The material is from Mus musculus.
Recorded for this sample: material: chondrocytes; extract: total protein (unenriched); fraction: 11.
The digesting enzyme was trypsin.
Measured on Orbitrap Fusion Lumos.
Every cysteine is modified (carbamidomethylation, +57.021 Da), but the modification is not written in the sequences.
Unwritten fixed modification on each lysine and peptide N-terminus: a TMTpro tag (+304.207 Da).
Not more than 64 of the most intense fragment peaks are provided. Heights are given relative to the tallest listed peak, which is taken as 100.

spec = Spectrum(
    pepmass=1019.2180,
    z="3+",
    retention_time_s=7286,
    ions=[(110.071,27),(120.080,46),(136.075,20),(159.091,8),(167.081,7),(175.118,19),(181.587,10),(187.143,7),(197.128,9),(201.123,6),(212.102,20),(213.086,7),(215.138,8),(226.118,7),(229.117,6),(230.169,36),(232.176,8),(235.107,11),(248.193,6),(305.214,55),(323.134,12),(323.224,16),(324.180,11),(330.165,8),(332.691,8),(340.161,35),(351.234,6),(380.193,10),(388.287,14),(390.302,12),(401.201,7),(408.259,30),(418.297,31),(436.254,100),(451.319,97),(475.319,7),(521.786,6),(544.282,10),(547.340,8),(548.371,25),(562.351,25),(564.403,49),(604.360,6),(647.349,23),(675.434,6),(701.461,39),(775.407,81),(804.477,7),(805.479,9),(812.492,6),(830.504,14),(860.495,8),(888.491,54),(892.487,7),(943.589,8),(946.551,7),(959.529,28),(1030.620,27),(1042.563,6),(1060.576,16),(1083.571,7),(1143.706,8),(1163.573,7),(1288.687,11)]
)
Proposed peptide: MPNQIATLDFNDTFLSIEHLK
Certainty: 0.99
Theoretical neutral mass: 3054.6345 Da; Precursor error: -0.8 ppm; Share of listed intensity explained: 69%; From protein: RNA helicase aquarius (Aqr, Q8CFQ3); Protein positions: 705-725; Observed mass: 3054.632 Da
Assigned peaks: y1 +K (451.319); y2 +L (564.403); y3 +H (701.461); y3++ (351.234); y4 +E (830.504); y5 +I (943.589); y6 +S (1030.620); y7 +L (1143.706); b1 +M (436.254); b3 +PN (647.349); b4 +Q (775.407); b5 +I (888.491); b6 +A (959.529); b7 +T (1060.576); b9 +LD (1288.687); y4-H2O (812.492); b7-H2O (1042.563); a1 (408.259); a5 (860.495); internal TL-CO (187.143); internal TL-H2O (197.128); internal LS (201.123); internal PN (212.102); internal TL (215.138); internal LD (229.117); internal TLD (330.165); internal PNQ (340.161); internal IEH (380.193); internal ATLD (401.201); immonium H (110.071); immonium F (120.080); cleaved tag (305.214)